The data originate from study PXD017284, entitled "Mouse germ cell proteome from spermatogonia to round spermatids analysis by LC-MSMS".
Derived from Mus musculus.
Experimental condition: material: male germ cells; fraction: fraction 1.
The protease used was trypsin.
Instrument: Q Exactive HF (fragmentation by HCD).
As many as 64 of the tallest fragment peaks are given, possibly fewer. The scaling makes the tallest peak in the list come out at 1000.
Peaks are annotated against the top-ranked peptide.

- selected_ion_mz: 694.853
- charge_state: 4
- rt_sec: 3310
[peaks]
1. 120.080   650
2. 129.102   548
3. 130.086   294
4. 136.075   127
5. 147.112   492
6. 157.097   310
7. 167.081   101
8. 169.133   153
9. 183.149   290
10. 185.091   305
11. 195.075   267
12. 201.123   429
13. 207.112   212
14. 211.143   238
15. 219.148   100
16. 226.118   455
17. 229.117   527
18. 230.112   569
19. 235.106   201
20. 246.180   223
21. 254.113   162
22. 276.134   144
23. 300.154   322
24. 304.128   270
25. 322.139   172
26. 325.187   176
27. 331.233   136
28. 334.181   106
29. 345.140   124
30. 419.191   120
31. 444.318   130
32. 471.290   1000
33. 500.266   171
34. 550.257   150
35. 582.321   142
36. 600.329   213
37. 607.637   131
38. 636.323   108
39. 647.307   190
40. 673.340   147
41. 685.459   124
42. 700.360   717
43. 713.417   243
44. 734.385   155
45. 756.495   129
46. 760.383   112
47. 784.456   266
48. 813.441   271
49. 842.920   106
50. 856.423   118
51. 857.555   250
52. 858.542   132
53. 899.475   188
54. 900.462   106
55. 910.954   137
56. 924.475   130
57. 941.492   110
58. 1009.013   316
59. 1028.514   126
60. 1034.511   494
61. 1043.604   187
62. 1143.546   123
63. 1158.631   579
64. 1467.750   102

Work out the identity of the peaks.
120.08 (imm(F)) | 129.10 (y1-18) | 130.09 (y1-17) | 147.11 (y1) | 183.15 (a2) | 211.14 (b2) | 246.18 (y2) | 300.15 (int(DAL)) | 304.13 (int(SSF-18)) | 322.14 (int(SSF)) | 325.19 (int(PQV)) | 419.19 (int(PSSF)) | 471.29 (y4) | 550.26 (int(PVHSE)) | 582.32 (y5-18) | 600.33 (y5) | 607.64 (y16^3) | 636.32 (y11^2) | 713.42 (y6) | 734.39 (y13^2) | 760.38 (b7) | 784.46 (y7) | 899.48 (y8) | 910.95 (y16^2) | 1009.01 (y18^2) | 1028.51 (y9) | 1143.55 (y10) | 1467.75 (y13)

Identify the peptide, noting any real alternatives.
LPSSFVEPVHSEPVKDEDALEPQVK
Match confidence: secure, 99%
Probably co-isolated: TQDGETALQLAIK, charge 2, m/z 694.37; its peaks: 230.11 (b2) | 331.23 (y3) | 345.14 (b3) | 444.32 (y4) | 685.46 (y6) | 756.50 (y7) | 1043.60 (y10) | 1158.63 (y11)